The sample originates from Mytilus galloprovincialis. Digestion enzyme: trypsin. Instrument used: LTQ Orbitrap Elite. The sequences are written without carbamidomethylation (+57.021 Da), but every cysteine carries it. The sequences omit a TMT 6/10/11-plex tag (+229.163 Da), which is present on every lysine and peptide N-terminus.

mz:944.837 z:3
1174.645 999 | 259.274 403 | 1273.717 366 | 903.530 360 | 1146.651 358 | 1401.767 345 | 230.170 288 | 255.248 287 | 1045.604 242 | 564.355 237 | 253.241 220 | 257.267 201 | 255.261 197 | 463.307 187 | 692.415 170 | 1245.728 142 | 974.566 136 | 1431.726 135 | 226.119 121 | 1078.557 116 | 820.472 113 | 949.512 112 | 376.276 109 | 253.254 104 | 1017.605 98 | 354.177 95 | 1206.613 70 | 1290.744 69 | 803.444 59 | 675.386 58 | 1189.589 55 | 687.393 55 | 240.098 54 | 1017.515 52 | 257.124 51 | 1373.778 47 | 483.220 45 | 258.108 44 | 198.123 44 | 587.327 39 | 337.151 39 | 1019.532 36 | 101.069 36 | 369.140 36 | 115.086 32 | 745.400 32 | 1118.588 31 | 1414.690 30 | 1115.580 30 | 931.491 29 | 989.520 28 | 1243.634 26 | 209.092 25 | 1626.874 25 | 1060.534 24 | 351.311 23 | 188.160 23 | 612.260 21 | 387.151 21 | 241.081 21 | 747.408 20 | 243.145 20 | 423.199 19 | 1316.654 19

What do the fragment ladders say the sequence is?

A neutral mass of 2831.489 Da follows from the precursor at m/z 944.837 with charge 3+.

In the y series, reading runs from the C-terminus and begins at water plus a proton (19.018):
y1 376.276: +357.258 = K(+229.16)
y2 463.307: +87.031 = S
y3 564.355: +101.048 = T
y4 692.415: +128.060 = Q
y5 820.472: +128.057 = Q
y6 949.512: +129.040 = E
y7 1078.557: +129.045 = E
y8 1206.613: +128.056 = Q
y10 1431.726: +225.113 = maybe P + Q; order not shown
Final y -> MH+: 1400.77 = an unassigned stretch

Reading from the N-terminal end, the b series starts at a proton (1.007):
b? 903.530: +902.523 = an unassigned stretch
b? 974.566: +71.036 = A
b? 1045.604: +71.038 = A
b? 1174.645: +129.041 = E
b? 1273.717: +99.072 = V
b? 1401.767: +128.050 = Q
b? 1626.874: +225.107 = maybe P + Q; order not shown

Result: (902.523 Da)AAEVQ(225.107 Da)QEEQQTSK, incomplete where a mass is shown.

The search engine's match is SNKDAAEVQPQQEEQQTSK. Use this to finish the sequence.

902.523 Da is [+229.1629]-SNK[+229.1629]D, whose residues add up to 902.523.
225.107 Da is PQ, whose residues add up to 225.111.
The whole peptide comes to 2831.487 Da, against 2831.489 measured.

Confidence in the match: 99%
Annotated peaks: 1174.645 -> b7 | 1273.717 -> b8 | 903.530 -> b4 | 1146.651 -> a7 | 1401.767 -> b9 | 230.170 -> intact tag | 1045.604 -> b6 | 564.355 -> y3 | 463.307 -> y2 | 692.415 -> y4 | 974.566 -> b5 | 1431.726 -> y10 | 226.119 -> internal QP | 1078.557 -> y7 | 820.472 -> y5 | 949.512 -> y6 | 376.276 -> y1 | 1017.605 -> a6 | 354.177 -> internal QPQ | 1206.613 -> y8 | 803.444 -> y5-NH3 | 675.386 -> y4-NH3 | 1189.589 -> y8-NH3 | 240.098 -> internal QE-H2O | 257.124 -> internal QQ | 1373.778 -> a9 | 483.220 -> internal PQQE | 258.108 -> internal QE | 198.123 -> internal QP-CO | 101.069 -> Imm-Q | 369.140 -> internal QEE-H2O | 1414.690 -> y10-NH3 | 1626.874 -> b11 | 612.260 -> internal PQQEE | 387.151 -> internal QEE | 1316.654 -> y9-H2O